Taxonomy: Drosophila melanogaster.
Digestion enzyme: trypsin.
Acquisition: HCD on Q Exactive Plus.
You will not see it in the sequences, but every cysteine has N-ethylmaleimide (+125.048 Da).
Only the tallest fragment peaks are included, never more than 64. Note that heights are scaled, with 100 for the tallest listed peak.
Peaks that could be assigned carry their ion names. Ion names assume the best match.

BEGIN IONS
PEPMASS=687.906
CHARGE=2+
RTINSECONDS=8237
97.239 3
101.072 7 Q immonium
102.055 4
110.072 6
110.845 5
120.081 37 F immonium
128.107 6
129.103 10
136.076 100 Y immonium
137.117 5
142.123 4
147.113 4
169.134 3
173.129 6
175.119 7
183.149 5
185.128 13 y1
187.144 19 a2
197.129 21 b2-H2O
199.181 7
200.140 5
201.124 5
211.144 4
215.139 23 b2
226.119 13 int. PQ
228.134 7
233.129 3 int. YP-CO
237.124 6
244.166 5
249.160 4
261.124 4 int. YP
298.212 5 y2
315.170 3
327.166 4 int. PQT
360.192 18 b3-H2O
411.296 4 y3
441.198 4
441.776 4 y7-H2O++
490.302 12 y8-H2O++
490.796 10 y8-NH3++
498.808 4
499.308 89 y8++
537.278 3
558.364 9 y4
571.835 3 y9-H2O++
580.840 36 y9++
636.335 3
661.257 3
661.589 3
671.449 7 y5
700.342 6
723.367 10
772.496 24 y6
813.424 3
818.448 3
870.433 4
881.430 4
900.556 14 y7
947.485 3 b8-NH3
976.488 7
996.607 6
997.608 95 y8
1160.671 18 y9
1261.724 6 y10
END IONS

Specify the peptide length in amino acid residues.
11 residues long.

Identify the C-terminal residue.
Arginine, symbol R.

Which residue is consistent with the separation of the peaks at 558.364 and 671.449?
The gap comes to 113.085. The residue that fits is leucine or isoleucine (L/I), residue mass 113.084.

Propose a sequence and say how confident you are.
ITYPQTLFLLR[Label:13C(6)15N(4)], 99%

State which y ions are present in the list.
y1, y2, y3, y4, y5, y6, y7, y8, y9 and y10.

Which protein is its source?
Serine/threonine-protein phosphatase 2B catalytic subunit 2 (Pp2B-14D, Q27889), residues 204 to 214; it is shared, with other genes numbering 1.